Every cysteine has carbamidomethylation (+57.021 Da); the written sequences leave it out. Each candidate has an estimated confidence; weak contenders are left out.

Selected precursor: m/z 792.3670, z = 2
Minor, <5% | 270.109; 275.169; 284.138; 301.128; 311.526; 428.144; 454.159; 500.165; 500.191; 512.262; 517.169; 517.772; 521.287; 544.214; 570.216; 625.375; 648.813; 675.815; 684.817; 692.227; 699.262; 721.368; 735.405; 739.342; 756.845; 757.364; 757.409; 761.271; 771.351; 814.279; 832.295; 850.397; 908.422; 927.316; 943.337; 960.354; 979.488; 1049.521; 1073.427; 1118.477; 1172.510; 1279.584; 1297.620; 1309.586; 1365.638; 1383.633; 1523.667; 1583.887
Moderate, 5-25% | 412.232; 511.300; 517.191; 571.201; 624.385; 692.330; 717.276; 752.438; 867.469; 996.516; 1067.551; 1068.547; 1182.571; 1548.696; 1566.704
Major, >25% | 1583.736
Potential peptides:
* AESNDAEDQIVHQK | 0.99
Modifications: none
Monoisotopic mass: 1582.7223 Da
Share of listed intensity explained: 76%
Cleavages seen: 12 of 13
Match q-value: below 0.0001
Ion assignments: 275.169 (y2), 412.232 (y3), 511.300 (y4), 624.385 (y5), 752.438 (y6), 867.469 (y7), 996.516 (y8), 1067.551 (y9), 1182.571 (y10), 648.813 (y11 2+), 1383.633 (y12), 692.330 (y12 2+), 756.845 (y13 2+), 517.191 (b5), 717.276 (b7), 832.295 (b8), 960.354 (b9), 1073.427 (b10), 1172.510 (b11), 1309.586 (b12), 735.405 (y6-NH3), 979.488 (y8-NH3), 1049.521 (y9-H2O), 1279.584 (y11-NH3), 1365.638 (y12-H2O), 270.109 (b3-H2O), 500.165 (b5-NH3), 570.216 (b6-H2O), 571.201 (b6-NH3), 699.262 (b7-H2O), 814.279 (b8-H2O), 943.337 (b9-NH3), 1583.736 (precursor), 1068.547 (y9 isotope)

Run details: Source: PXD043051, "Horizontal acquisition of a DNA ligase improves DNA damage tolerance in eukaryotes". Sample origin: Adineta vaga. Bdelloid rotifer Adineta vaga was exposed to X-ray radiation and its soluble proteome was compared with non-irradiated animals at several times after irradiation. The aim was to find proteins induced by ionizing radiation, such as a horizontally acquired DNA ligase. Recorded for this sample: material: whole animal soluble protein extract. Protein cleavage by trypsin. The mass spectrometer used for acquisition was timsTOF Pro.